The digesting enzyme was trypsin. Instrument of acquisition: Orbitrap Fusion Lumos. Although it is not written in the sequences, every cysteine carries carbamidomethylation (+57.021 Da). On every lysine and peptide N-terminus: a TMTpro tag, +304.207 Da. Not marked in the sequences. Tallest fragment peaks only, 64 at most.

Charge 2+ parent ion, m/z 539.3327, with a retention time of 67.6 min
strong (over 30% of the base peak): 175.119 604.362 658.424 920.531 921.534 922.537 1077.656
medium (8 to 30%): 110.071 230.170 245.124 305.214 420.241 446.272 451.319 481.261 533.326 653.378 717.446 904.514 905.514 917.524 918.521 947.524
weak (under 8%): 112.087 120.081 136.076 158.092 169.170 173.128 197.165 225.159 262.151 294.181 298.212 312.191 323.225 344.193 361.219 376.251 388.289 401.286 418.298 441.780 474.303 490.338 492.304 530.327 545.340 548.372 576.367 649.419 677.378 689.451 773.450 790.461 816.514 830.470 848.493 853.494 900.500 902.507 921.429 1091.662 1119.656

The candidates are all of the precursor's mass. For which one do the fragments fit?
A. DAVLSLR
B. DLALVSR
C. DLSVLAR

Option B.

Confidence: 99%
Fragment matches:
112.09 immonium R-NH3
158.09 y1-NH3+
175.12 y1+
245.12 y2-NH3+
262.15 y2+
298.21 internal LAL
305.21 whole tag
344.19 y3-NH3+
361.22 y3+
420.24 b1+
474.30 y4+
530.33 p-H2O++
533.33 b2+
545.34 y5+
576.37 a3+
604.36 b3+
658.42 y6+
689.45 a4+
717.45 b4+
816.51 b5+
1077.66 p+